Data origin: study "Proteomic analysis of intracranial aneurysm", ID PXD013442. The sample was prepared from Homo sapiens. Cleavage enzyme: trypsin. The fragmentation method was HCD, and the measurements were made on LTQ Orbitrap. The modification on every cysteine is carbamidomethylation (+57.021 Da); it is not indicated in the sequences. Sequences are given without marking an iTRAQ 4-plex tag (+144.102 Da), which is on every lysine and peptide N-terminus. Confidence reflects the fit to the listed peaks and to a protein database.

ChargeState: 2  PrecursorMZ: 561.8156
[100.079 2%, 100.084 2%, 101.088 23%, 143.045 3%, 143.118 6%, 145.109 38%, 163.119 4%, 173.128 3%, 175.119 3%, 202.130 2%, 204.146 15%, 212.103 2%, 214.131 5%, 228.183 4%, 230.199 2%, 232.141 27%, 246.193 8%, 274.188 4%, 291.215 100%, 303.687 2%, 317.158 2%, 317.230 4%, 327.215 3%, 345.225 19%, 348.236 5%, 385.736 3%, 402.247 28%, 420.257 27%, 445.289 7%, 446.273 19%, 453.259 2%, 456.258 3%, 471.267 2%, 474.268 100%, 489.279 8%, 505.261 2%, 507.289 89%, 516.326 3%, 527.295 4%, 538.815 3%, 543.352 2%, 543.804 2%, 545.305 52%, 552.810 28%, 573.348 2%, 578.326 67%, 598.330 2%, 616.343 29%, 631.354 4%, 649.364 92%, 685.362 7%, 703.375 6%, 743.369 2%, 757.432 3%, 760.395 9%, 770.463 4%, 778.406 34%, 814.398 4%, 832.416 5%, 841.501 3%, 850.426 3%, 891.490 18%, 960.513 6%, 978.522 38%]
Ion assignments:
291.215: y1 +K
420.257: y2 +E
507.289: y3 +S
578.326: y4 +A
649.364: y5 +A
778.406: y6 +E
891.490: y7 +L
232.141: b1 +S
345.225: b2 +L
474.268: b3 +E
545.305: b4 +A
616.343: b5 +A
703.375: b6 +S
832.416: b7 +E
274.188: y1-NH3
402.247: y2-H2O
489.279: y3-H2O
631.354: y5-H2O
760.395: y6-H2O
327.215: b2-H2O
456.258: b3-H2O
527.295: b4-H2O
598.330: b5-H2O
685.362: b6-H2O
204.146: a1
317.230: a2
446.273: a3
552.810: p-H2O 2+
145.109: intact tag
Ranked matches:
  SLEAASEK - 99%
Mods: only the fixed ones; Elemental formula: C42[13C]6H83N11[15N]2O17; Calculated mass: 1121.6172 Da; Error: -0.5 ppm; Share of listed intensity explained: 83%; Organism: Homo sapiens; Observed mass: 1121.617 Da; Residues the ladder does not order: none